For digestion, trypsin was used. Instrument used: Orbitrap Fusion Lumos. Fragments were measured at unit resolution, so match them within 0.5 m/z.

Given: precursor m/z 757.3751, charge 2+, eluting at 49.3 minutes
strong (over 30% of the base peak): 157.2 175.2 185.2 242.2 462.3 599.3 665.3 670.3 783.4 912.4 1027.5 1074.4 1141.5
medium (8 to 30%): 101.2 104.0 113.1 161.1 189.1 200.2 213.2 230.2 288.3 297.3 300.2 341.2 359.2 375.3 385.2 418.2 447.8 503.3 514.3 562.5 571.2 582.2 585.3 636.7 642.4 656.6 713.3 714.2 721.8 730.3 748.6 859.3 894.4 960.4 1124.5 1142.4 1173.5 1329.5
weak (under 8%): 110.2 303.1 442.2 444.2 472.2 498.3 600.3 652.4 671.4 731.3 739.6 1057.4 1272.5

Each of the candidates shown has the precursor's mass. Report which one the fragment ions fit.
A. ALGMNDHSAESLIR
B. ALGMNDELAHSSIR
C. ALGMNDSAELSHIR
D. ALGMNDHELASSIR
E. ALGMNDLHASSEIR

B, which is ALGMNDELAHSSIR. Ion types: b and y; matched: 16 for A, 20 for B, 15 for C, 18 for D and 16 for E.

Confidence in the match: 0.99
What each peak is:
y_6+ 670.3
b_3+ 242.2
y_5+ 599.3
a_2+ 157.2
y_4+ 462.3
y_10+ 1141.5
y_7+ 783.4
b_2+ 185.2
y_8+ 912.4
y_9+ 1027.5
y_12++ 665.3
y_1+ 175.2
y_3+ 375.3
y_10++ 571.2
y_13++ 721.8
precursor-H2O++ 748.6
y_11++ 636.7
y_8-H2O++ 447.8
y_10-NH3+ 1124.5
y_9++ 514.3
M immonium 104.0
b_7-H2O+ 713.3
b_6-NH3+ 585.3
y_2+ 288.3
y_5-NH3+ 582.2
y_10+ iso1 1142.4
y_8-H2O+ 894.4
y_4-H2O+ 444.2
y_11+ 1272.5
y_5+ iso1 600.3
b_7+ 731.3
y_6-H2O+ 652.4
y_6+ iso1 671.4
H immonium 110.2